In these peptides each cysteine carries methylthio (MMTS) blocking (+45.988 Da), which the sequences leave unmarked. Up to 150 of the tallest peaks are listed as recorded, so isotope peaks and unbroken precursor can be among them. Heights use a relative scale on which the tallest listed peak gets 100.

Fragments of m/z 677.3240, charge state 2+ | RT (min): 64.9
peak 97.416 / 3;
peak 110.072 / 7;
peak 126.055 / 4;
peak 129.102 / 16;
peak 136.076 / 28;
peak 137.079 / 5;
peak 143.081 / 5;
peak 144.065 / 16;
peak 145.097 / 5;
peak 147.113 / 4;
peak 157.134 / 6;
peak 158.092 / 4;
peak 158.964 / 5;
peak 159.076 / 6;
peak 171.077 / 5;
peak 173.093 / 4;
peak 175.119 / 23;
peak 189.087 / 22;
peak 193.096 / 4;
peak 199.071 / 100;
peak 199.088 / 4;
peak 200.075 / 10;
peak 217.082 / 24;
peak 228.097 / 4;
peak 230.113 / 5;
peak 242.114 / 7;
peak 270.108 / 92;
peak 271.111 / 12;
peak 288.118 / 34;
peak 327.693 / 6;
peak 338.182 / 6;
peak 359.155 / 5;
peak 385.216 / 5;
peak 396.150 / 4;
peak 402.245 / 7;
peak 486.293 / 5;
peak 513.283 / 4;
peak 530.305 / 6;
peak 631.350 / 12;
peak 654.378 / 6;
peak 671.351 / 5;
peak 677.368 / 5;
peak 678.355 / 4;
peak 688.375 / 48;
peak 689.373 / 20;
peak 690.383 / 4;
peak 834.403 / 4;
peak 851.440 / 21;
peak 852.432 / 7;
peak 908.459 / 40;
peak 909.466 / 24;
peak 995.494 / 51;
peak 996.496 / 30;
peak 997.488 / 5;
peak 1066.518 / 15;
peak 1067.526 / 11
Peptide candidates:
1. DTAASGYGTQNIR: 0.99
PTMs: none
Molecular formula: C55H88N18O22
Theoretical neutral mass: 1352.6321 Da
Precursor mass error: +1.0 ppm
Matched intensity: 83%
Protein match: Nitric oxide synthase-interacting protein (NOSIP, Q9Y314)
Protein's organism: Homo sapiens
Observed mass: 1352.633 Da
Order not fixed by the main ion series: D1-T2, N11-I12
Identified fragments: 175.119 is y1, 402.245 is y3, 530.305 is y4, 631.350 is y5, 688.375 is y6, 851.440 is y7, 908.459 is y8, 995.494 is y9, 1066.518 is y10, 217.082 is b2, 288.118 is b3, 359.155 is b4, 158.092 is y1-NH3, 385.216 is y3-NH3, 513.283 is y4-NH3, 671.351 is y6-NH3, 834.403 is y7-NH3, 199.071 is b2-H2O, 270.108 is b3-H2O, 189.087 is a2, 143.081 is AA internal, 145.097 is TA-CO internal, 159.076 is AS internal, 173.093 is TA internal, 230.113 is TQ internal, 136.076 is Y immonium, 137.079 is Y immonium M+1, 200.075 is b2-H2O M+1, 271.111 is b3-H2O M+1, 689.373 is y6 M+1, 909.466 is y8 M+1, 996.496 is y9 M+1, 1067.526 is y10 M+1

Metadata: The origin of the sample is Homo sapiens. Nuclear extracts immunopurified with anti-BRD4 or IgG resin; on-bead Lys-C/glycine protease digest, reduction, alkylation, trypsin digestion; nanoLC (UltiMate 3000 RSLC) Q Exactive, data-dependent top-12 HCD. The sample: strain: MV4-11; material: nuclear extract of leukemia cells; treatment: anti-BRD4 pull-down; extract: BRD4 immunopurification, on-bead digest. Proteins were cut into peptides with trypsin. Spectra from Q Exactive, fragmentation method HCD.